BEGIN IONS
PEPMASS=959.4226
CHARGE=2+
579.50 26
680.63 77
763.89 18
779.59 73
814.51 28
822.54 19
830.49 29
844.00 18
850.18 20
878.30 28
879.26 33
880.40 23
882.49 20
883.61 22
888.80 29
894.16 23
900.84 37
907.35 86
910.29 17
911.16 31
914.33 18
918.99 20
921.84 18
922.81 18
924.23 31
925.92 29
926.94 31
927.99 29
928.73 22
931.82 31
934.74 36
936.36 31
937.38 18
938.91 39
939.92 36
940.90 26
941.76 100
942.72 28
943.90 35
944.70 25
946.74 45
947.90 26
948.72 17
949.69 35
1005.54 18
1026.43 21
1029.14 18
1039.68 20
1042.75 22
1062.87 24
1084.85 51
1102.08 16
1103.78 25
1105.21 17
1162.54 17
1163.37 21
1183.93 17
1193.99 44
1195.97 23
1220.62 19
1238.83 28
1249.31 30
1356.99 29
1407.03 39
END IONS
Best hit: EESSEYDEGIVTQEFR (prob. 99%)
Mods: none
Elemental formula: C81H120N20O34
Precursor mass error: +1.6 ppm
Bonds covered: 7 of 15
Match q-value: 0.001
Precursor neutral mass: 1916.831 Da
Residues whose order the peaks leave open: E1-E5, D7-E8, Q13-R16
Fragment annotation:
- 579.50: y4
- 680.63: y5
- 779.59: y6
- 949.69: y8
- 1193.99: y10
- 1356.99: y11
- 1026.43: b9
- 1238.83: b11
- 822.54: b7-18
- 1220.62: b11-18

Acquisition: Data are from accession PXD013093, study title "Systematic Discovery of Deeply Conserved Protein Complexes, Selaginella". This sample is of Selaginella moellendorffii origin. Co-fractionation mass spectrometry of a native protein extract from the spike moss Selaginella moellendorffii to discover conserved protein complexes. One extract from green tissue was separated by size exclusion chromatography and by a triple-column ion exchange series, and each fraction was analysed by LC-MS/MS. Conditions of this sample: run type: fraction series; material: green tissue; extract: native protein extract, size exclusion chromatography; fraction: SEC fraction 12. Digestion was done with trypsin. Spectrometer: Orbitrap Fusion Lumos. Fragments were measured at unit resolution, so match them within 0.5 m/z.